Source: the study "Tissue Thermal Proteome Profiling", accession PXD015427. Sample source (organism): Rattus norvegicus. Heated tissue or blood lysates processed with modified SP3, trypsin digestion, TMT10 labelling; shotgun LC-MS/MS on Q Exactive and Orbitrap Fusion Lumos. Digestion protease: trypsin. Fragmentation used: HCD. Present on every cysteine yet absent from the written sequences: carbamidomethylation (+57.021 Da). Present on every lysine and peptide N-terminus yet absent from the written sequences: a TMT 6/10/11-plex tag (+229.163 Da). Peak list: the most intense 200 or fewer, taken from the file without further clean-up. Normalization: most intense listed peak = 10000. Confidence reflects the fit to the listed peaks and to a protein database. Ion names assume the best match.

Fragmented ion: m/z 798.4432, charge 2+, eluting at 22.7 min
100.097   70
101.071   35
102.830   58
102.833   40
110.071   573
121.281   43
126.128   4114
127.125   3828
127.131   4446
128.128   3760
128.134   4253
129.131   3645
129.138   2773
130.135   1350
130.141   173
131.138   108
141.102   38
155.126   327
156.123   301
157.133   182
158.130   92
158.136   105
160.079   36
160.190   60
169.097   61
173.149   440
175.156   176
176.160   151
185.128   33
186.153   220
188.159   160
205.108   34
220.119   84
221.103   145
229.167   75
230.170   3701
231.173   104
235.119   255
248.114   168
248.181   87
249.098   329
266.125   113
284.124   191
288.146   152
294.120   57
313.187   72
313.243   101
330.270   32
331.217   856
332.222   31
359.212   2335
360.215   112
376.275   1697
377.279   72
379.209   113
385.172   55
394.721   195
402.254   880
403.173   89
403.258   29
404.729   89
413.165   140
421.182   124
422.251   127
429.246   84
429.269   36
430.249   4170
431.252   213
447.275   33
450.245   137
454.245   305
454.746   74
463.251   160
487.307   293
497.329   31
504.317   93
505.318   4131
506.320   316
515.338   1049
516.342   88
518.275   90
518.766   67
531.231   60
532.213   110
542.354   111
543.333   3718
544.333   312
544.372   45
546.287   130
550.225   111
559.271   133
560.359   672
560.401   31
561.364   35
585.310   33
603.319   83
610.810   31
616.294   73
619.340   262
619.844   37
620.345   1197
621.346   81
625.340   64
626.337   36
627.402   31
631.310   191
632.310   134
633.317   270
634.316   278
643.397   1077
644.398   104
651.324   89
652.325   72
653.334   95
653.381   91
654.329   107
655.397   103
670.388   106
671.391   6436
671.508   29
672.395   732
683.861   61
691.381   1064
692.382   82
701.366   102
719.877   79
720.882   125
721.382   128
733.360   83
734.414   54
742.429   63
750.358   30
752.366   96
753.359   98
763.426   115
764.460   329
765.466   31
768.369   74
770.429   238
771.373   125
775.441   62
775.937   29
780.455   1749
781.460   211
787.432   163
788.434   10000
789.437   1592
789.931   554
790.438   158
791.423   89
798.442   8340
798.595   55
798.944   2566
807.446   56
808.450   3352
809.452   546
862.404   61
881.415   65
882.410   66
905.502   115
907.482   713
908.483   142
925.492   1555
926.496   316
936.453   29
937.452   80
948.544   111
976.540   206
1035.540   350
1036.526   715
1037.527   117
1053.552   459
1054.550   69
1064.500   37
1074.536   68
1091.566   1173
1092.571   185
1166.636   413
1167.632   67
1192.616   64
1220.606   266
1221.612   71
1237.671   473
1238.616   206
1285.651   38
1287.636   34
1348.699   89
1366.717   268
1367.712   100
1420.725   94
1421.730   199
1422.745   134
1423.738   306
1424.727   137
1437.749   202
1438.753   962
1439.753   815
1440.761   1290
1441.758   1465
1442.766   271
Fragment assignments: 101.07 imm(Q), 110.07 imm(H), 126.13 tag reporter, 127.13 tag reporter, 127.13 tag reporter, 128.13 tag reporter, 128.13 tag reporter, 129.13 tag reporter, 129.14 tag reporter, 130.14 tag reporter, 130.14 tag reporter, 131.14 tag reporter, 141.10 PA-CO internal, 157.13 AI-CO internal, 169.10 PA internal, 185.13 AI internal, 230.17 cleaved tag, 231.17 cleaved tag 13C, 235.12 HP internal, 266.13 QH internal, 284.12 PAD internal, 313.19 AIQ internal, 331.22 a1, 332.22 a1 13C, 359.21 b1, 360.22 b1 13C, 376.28 y1, 377.28 y1 13C, 379.21 IQH internal, 394.72 y5²⁺, 402.25 a2, 403.26 a2 13C, 404.73 b5²⁺, 413.17 PADE internal, 421.18 HPAD internal, 430.25 b2, 431.25 b2 13C, 450.25 AIQH internal, 454.25 y6-H2O²⁺, 454.75 y6-H2O²⁺ 13C, 463.25 y6²⁺, 487.31 y2-H2O, 505.32 y2, 506.32 y2 13C, 515.34 a3, 516.34 a3 13C, 518.28 y7-H2O²⁺, 518.77 y7-NH3²⁺, 543.33 b3, 544.33 b3 13C, 546.29 b8²⁺, 603.32 y3-NH3, 610.81 b9²⁺, 619.34 y9²⁺, 619.84 y9²⁺ 13C, 620.35 y3, 621.35 y3 13C, 643.40 a4, 644.40 a4 13C, 653.38 b4-H2O, 671.39 b4, 672.40 b4 13C, 691.38 y4, 692.38 y4 13C, 770.43 y5-H2O, 780.46 a5, 781.46 a5 13C, 788.43 y5, 789.44 y5 13C, 790.44 y5 13C2, 791.42 b5-NH3, 798.44 precursor²⁺, 798.94 precursor²⁺ 13C, 808.45 b5, 809.45 b5 13C, 905.50 b6, 907.48 y6-H2O, 908.48 y6-H2O 13C, 925.49 y6, 926.50 y6 13C, 948.54 a7, 976.54 b7, 1035.54 y7-H2O, 1036.53 y7-NH3, 1037.53 y7-NH3 13C, 1053.55 y7, 1054.55 y7 13C, 1074.54 b8-NH3, 1091.57 b8, 1092.57 b8 13C, 1166.64 y8, 1167.63 y8 13C, 1192.62 a9, 1220.61 b9, 1221.61 b9 13C, 1237.67 y9
Peptide call: EAIQHPADEK
ID confidence: 0.99
Mods: only the fixed ones | Molecular formula: C64[13C]8H116N16[15N]2O22 | Intensity explained: 86% | Bonds covered: 9 of 9 | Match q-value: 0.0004 | Protein match: Fam49b protein (Cyrib, B2GUZ9) | Residues: 65-74 | Order taken from the database: none